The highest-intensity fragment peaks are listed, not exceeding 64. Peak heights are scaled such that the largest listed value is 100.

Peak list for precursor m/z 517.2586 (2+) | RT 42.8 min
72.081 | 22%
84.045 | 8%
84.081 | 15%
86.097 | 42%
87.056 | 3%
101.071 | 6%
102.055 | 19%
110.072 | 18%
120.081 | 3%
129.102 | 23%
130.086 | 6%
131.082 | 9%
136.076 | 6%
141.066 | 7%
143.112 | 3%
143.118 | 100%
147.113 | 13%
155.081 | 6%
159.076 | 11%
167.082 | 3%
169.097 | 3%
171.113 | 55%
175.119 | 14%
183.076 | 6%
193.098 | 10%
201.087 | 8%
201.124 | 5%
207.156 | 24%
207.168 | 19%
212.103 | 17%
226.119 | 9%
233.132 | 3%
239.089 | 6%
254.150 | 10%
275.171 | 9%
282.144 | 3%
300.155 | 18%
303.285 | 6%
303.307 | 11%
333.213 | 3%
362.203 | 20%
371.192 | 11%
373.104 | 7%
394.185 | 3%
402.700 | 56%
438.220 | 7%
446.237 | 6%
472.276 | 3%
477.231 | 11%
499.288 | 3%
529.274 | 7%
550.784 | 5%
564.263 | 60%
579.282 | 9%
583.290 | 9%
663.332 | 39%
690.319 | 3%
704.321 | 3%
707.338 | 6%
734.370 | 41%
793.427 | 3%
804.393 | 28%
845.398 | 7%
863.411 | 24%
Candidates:
- GLEAVSDSGAK	99%
Theoretical neutral mass: 1032.5088 Da | Mass error: -5.9 ppm | Bonds covered: 8 of 10 | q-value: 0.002 | From protein: Filamin-B (Flnb, Q80X90) | Precursor neutral mass: 1032.503 Da | Termini: one end was not made by the enzyme | Residues the ladder does not order: G1-L2, G9-A10
Peak annotations:
mz,ion
72.081,V immonium
84.045,E-H2O immonium
84.081,K-NH3 immonium
86.097,L/I immonium
102.055,E immonium
129.102,y1-H2O
130.086,y1-NH3
143.118,a2
147.113,y1
171.113,b2
183.076,internal EA-H2O
201.087,internal EA
201.124,y2-NH3
275.171,y3
282.144,b3-H2O
300.155,b3
362.203,y4
371.192,b4
477.231,y5
564.263,y6
663.332,y7
734.370,y8
845.398,y9-H2O
863.411,y9

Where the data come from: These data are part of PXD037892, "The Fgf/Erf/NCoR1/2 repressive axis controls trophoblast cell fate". Derived from Mus musculus. The sample: strain: TSGFP trophoblast stem cell line; material: trophoblast stem cells; genotype: Tbl1x-3xFlag overexpression; treatment: PD0325901; dose: 3 µM; extract: anti-FLAG co-immunoprecipitation of nuclear extract, on-bead digest; method: Q Exactive HF. Proteins were digested with trypsin. The peptide ions were fragmented by HCD.